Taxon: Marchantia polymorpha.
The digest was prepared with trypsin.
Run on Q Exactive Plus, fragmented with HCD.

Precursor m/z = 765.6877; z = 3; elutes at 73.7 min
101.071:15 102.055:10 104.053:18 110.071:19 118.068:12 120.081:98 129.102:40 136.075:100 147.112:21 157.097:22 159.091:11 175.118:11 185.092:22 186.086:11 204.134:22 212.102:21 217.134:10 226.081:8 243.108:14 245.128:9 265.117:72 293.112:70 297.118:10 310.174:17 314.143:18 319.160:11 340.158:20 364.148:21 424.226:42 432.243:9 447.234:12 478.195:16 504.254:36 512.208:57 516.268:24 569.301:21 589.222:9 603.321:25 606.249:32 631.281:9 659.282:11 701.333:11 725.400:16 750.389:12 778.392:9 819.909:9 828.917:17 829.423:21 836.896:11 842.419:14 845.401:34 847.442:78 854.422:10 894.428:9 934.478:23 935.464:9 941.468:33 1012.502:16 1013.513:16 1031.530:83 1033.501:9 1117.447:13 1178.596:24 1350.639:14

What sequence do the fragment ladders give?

In neutral form, the 3+ precursor at m/z 765.6877 has a mass of 2294.041 Da.

y ladder, starting at 19.018 for water plus a proton, read from the C-terminus:
y1 147.112: +128.094 = K
y2 310.174: +163.062 = Y
y3 447.234: +137.060 = H
y4 504.254: +57.020 = G
y5 603.321: +99.067 = V
y6 750.389: +147.068 = F
y7 847.442: +97.053 = P
y8 934.478: +87.036 = S
y9 1031.530: +97.052 = P
y10 1178.596: +147.066 = F
y12 1350.639: +172.043 = a mass that would fit D + G
Gap between the last y ion and the whole peptide (MH+): 944.41 = a gap (residues unknown)

b ladder, read from the N-terminal end, beginning with a proton (1.007):
b2 293.112: +292.105 = a mass that would fit E + Y
b3 364.148: +71.036 = A
b4 478.195: +114.047 = N
b5 606.249: +128.054 = Q
b(n) 1117.447: +511.198 = a gap (residues unknown)

Joining the ladders at b 606.249 and y 1350.639: 339.17 = a gap (residues unknown)

Combined: [gap 292.105]ANQ[gap 339.17][gap 172.043]FPSPFVGHYK. These steps give only the mass of each gap.

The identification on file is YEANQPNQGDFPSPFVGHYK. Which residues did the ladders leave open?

292.105 Da is YE, whose residues add up to 292.106.
339.17 Da is PNQ, whose residues add up to 339.154.
172.043 Da is GD, whose residues add up to 172.048.
Its calculated mass is 2294.039 Da, and the precursor gives 2294.041.

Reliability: almost certain
Ions assigned: 101.071 -> imm(Q), 102.055 -> imm(E), 110.071 -> imm(H), 120.081 -> imm(F), 129.102 -> y1-18, 136.075 -> imm(Y), 147.112 -> y1, 157.097 -> internal VG, 185.092 -> internal PS, 186.086 -> internal AN, 212.102 -> internal PN, 217.134 -> internal FP-28, 243.108 -> internal NQ, 245.128 -> internal FP, 265.117 -> a2, 293.112 -> b2, 310.174 -> y2, 314.143 -> internal ANQ, 340.158 -> internal NQP, 364.148 -> b3, 424.226 -> y7^2, 447.234 -> y3, 478.195 -> b4, 504.254 -> y4, 512.208 -> internal PNQGD, 516.268 -> y9^2, 589.222 -> b5-17, 603.321 -> y5, 606.249 -> b5, 750.389 -> y6, 836.896 -> y15-17^2, 845.401 -> y15^2, 847.442 -> y7, 934.478 -> y8, 1013.513 -> y9-18, 1031.530 -> y9, 1117.447 -> b10, 1178.596 -> y10, 1350.639 -> y12